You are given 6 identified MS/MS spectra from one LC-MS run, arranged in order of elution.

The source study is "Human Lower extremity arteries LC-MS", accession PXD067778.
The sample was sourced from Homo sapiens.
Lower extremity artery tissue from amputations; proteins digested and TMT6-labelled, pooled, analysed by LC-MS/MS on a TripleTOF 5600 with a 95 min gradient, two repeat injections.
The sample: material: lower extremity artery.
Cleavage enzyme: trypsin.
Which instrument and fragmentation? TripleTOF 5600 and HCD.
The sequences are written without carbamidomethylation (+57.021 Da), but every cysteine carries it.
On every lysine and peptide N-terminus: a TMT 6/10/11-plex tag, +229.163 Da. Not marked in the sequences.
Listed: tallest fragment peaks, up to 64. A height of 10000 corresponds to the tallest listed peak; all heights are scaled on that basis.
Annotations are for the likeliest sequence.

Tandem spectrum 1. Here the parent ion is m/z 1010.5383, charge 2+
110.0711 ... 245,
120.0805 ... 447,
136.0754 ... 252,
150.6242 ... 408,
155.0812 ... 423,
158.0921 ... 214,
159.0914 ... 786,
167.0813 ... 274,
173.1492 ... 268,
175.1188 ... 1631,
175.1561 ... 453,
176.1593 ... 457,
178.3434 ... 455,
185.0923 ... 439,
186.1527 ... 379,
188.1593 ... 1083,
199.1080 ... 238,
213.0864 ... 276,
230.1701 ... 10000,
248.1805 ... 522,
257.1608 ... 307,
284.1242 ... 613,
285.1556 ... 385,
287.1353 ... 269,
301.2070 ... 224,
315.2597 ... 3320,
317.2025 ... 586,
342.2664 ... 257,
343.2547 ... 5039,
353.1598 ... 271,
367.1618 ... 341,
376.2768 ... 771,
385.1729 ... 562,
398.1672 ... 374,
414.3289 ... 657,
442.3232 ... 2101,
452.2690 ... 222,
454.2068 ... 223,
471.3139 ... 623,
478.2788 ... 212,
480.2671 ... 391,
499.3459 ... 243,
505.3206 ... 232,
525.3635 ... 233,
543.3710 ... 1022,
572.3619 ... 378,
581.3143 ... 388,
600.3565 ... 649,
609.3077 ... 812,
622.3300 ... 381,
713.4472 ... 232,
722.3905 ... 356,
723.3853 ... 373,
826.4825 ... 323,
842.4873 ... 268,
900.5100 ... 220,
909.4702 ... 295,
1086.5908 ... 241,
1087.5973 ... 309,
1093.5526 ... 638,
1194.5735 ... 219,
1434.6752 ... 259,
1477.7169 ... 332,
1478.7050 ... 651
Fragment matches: {"y1+ +R": 175.1188, "y4+ +GFV": 478.2788, "y6+ +GS": 622.3300, "y7+ +T": 723.3853, "y8+ +W": 909.4702, "y10+ +PS": 1093.5526, "y11+ +T": 1194.5735, "y14+ +PGE": 1477.7169, "b1+ +L": 343.2547, "b2+ +V": 442.3232, "b3+ +T": 543.3710, "b6+ +PGE": 826.4825, "y1-NH3+": 158.0921, "y2-NH3+": 257.1608, "b3-H2O+": 525.3635, "a1+": 315.2597, "a2+": 414.3289, "int PG": 155.0812, "int PS-H2O": 167.0813, "int PS": 185.0923, "int TP": 199.1080, "int PGE": 284.1242, "int TPGE": 385.1729, "imm(F)": 120.0805, "imm(W)": 159.0914, "tag ion": 230.1701}
Putative peptide: LVTPGETPSWTGSGFVR
Assignment confidence: 99%
Chemical formula: C89[13C]4H143N22[15N]O27
Species: Homo sapiens
Order not fixed by the main ion series: P4-E6, P8-S9, G12-S13, G14-V16

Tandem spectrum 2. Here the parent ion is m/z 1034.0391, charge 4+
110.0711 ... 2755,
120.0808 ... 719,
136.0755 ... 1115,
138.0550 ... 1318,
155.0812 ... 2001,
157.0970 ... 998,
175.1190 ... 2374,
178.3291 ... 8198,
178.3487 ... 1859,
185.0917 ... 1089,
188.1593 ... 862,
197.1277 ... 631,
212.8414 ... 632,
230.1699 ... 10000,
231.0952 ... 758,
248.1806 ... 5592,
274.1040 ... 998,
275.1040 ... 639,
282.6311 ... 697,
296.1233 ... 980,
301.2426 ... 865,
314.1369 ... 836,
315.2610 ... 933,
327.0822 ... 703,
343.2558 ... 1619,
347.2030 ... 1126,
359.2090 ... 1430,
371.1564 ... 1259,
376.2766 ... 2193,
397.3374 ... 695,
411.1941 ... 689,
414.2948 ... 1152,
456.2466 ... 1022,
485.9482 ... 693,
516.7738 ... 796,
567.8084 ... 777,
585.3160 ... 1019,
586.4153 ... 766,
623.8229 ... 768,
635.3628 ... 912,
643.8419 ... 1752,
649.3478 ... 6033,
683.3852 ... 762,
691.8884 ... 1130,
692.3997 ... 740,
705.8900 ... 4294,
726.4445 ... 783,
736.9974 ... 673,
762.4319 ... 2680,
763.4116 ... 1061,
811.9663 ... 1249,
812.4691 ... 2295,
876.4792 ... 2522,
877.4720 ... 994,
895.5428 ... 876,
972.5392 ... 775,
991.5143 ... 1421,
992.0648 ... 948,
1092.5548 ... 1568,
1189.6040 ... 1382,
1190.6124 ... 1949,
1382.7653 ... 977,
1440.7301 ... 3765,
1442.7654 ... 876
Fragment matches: {"y1+ +R": 175.1190, "y3+ +AT": 347.2030, "y8+": 876.4792, "y9+ +D": 991.5143, "y10+ +T": 1092.5548, "y11+ +P": 1189.6040, "y14+ +PGP": 1440.7301, "b9++": 585.3160, "b10++ +Q": 649.3478, "b11++ +I": 705.8900, "b12++ +I": 762.4319, "b13++ +V": 811.9663, "int SEG": 274.1040, "int EPS-H2O": 296.1233, "int EPS": 314.1369, "int PSEG": 371.1564, "tag ion": 230.1699, "b13++ 13C": 812.4691, "y11+ 13C": 1190.6124}
Putative peptide: SRPSAPWTGQIIVTEEEPSEGIVPGPPTDLSVTEATR
Assignment confidence: 90%
Chemical formula: C178[13C]4H291N46[15N]O62
Species: Homo sapiens
Order not fixed by the main ion series: S1-G9, T14-V23, P24-P26, L30-E34, A35-T36

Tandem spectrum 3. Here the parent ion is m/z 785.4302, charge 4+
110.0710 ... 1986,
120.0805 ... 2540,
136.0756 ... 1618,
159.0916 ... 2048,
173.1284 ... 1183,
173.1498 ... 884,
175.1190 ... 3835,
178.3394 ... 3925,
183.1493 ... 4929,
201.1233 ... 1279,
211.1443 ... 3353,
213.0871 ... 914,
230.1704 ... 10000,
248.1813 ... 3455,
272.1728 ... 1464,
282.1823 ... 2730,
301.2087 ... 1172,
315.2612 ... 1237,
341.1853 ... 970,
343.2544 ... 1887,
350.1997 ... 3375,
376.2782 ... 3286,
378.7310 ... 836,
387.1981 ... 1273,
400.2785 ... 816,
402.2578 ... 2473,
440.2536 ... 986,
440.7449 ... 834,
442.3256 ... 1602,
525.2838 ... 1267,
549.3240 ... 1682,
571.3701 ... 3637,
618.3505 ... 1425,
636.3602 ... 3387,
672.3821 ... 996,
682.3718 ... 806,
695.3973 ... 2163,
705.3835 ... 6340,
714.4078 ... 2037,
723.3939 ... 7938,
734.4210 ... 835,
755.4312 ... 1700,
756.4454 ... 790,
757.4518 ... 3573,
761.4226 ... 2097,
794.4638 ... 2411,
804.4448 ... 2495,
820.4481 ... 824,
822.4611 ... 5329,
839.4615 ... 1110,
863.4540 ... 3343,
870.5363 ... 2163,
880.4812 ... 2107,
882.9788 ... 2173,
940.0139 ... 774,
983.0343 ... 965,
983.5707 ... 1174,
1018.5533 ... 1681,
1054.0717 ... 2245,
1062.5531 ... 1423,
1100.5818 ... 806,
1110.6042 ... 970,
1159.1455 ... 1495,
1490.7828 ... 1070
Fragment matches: {"y1+ +R": 175.1190, "y2+ +P": 272.1728, "y8+": 880.4812, "y8++": 440.7449, "y16++": 839.4615, "y17++ +S": 882.9788, "y19++ +SI": 983.0343, "y20++ +A": 1018.5533, "y21++ +A": 1054.0717, "y22++ +L": 1110.6042, "y23++ +P": 1159.1455, "b1+ +A": 301.2087, "b2+ +T": 402.2578, "b3+ +F": 549.3240, "b4+ +S": 636.3602, "b5+ +S": 723.3939, "b6+ +V": 822.4611, "y8-NH3+": 863.4540, "y10-NH3+": 1062.5531, "y14-NH3+": 1490.7828, "b4-H2O+": 618.3505, "b5-H2O+": 705.3835, "b6-H2O+": 804.4448, "a5+": 695.3973, "a6+": 794.4638, "int SI-CO": 173.1284, "int PL-CO": 183.1493, "int SI": 201.1233, "int PL": 211.1443, "int PLA": 282.1823, "int PLAAS": 440.2536, "imm(F)": 120.0805, "tag ion": 230.1704}
Putative peptide: ATFSSVPLAASISAVSLEVAQPGPSNRPR
Assignment confidence: 90%
Chemical formula: C135[13C]4H229N38[15N]O43
Species: Homo sapiens
Order not fixed by the main ion series: S11-I12, A14-Q21, P22-R27

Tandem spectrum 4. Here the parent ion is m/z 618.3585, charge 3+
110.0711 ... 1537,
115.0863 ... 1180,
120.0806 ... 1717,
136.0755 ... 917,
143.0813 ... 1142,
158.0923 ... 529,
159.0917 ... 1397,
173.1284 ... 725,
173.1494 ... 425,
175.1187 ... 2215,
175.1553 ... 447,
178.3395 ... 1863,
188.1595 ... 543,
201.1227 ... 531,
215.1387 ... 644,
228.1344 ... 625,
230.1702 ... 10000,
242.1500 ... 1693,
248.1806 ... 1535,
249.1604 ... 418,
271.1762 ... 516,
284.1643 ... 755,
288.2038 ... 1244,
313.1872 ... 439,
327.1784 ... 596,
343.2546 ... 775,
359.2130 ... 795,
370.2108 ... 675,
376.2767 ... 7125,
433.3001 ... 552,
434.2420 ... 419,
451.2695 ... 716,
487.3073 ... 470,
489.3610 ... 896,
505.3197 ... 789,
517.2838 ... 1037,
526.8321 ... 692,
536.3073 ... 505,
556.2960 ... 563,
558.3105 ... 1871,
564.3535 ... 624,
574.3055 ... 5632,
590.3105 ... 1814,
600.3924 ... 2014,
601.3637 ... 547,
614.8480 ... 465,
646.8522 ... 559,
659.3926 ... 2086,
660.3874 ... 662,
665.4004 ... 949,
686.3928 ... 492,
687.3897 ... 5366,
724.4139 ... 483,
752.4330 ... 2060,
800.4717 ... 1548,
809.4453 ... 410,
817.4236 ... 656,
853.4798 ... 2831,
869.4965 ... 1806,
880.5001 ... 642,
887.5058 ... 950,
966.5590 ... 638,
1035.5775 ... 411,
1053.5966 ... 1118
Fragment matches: {"y1+ +R": 175.1187, "y2+ +L": 288.2038, "y3+ +Y": 451.2695, "y4+ +L": 564.3535, "y5+ +T": 665.4004, "y6+ +S": 752.4330, "y7+ +T": 853.4798, "y8+ +L": 966.5590, "y9+ +S": 1053.5966, "b1+ +E": 359.2130, "b3+ +AS": 517.2838, "b4+ +G": 574.3055, "b5+ +L": 687.3897, "b6+ +L": 800.4717, "b7+ +S": 887.5058, "y1-NH3+": 158.0923, "y2-NH3+": 271.1762, "y3-NH3+": 434.2420, "y9-H2O+": 1035.5775, "y12-NH3++": 660.3874, "b4-H2O+": 556.2960, "b7-H2O+": 869.4965, "a5+": 659.3926, "imm(Y)": 136.0755, "tag ion": 230.1702}
Putative peptide: EASGLLSLTSTLYLR
Assignment confidence: 99%
Chemical formula: C80[13C]4H142N19[15N]O26
Species: Homo sapiens
Order not fixed by the main ion series: A2-S3

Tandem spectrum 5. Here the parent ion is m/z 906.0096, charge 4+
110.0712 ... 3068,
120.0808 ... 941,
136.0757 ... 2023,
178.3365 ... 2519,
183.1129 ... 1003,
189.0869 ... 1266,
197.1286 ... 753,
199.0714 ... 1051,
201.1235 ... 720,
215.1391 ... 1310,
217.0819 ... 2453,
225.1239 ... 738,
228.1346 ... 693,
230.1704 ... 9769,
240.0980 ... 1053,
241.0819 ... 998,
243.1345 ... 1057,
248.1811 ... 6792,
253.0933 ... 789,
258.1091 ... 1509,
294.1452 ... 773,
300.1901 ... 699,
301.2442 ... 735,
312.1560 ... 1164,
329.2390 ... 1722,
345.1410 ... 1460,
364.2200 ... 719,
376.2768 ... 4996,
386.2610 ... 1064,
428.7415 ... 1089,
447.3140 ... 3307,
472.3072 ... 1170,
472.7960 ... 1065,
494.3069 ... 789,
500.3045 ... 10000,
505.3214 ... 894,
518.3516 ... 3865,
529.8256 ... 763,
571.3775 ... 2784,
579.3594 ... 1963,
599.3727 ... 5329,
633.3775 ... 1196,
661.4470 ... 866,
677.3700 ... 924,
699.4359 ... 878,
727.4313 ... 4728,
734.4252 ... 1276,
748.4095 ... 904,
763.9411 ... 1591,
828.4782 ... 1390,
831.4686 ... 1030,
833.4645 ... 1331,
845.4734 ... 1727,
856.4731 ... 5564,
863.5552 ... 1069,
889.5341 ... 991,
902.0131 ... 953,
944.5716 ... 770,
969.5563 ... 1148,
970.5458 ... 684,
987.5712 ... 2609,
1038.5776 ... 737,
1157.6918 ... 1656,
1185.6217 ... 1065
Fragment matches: {"y1+ +K": 376.2768, "y2+ +E": 505.3214, "y4+ +GD": 677.3700, "y5+ +A": 748.4095, "b1+ +V": 329.2390, "b4++ +KWD": 494.3069, "b5++ +A": 529.8256, "b6++ +V": 579.3594, "b11++": 763.9411, "b12++ +Y": 845.4734, "b13++ +L": 902.0131, "a1+": 301.2442, "imm(Y)": 136.0757, "tag ion": 230.1704}
Putative peptide: VKWDAVPGASGYLILYAPLTEGLAGDEK
Assignment confidence: 90%
Chemical formula: C160[13C]12H269N34[15N]3O47
Species: Homo sapiens
Order not fixed by the main ion series: K2-D4, P7-G11, I14-L23, G25-D26

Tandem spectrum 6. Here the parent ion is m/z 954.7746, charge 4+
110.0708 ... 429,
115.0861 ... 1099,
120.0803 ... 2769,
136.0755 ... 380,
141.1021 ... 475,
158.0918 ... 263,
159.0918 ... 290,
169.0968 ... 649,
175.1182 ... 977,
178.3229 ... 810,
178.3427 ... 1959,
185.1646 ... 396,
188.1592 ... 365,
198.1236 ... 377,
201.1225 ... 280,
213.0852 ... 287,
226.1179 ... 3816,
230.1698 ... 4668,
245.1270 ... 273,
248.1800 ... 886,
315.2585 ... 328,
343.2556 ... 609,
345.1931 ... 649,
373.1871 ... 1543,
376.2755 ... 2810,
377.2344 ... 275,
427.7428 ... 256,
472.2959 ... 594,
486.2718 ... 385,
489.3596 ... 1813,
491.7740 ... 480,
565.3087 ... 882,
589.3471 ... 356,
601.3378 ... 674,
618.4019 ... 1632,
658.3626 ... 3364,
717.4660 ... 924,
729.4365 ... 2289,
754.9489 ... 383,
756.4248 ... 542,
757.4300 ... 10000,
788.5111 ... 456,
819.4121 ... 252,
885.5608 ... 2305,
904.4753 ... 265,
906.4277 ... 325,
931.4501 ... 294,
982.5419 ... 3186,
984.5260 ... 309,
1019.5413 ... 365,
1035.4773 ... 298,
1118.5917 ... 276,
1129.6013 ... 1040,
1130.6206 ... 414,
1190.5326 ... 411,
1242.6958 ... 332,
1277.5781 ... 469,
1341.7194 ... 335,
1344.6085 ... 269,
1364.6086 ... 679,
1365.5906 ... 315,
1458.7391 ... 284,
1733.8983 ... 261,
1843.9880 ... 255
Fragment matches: {"y1+ +K": 376.2755, "y2+ +L": 489.3596, "y3+ +E": 618.4019, "y4+ +V": 717.4660, "y5+ +A": 788.5111, "y6+ +P": 885.5608, "y11+": 1458.7391, "b1+ +I": 343.2556, "b2+ +E": 472.2959, "b3+ +E": 601.3378, "b4+ +G": 658.3626, "b5+ +V": 757.4300, "b7+ +PQ": 982.5419, "b8+ +F": 1129.6013, "b9+ +L": 1242.6958, "a1+": 315.2585, "a5+": 729.4365, "int PA-CO": 141.1021, "int PA": 169.0968, "int PQ-CO": 198.1236, "int IS": 201.1225, "int DP": 213.0852, "int PQ": 226.1179, "int PQF": 373.1871, "int PQFL": 486.2718, "int SSGK": 589.3471, "imm(F)": 120.0803, "tag ion": 230.1698}
Putative peptide: IEEGVPQFLVLISSGKSDDEVDDPAVELK
Assignment confidence: 99%
Chemical formula: C162[13C]12H282N35[15N]3O56
Species: Homo sapiens
Order not fixed by the main ion series: P6-Q7, V10-D18, D19-D23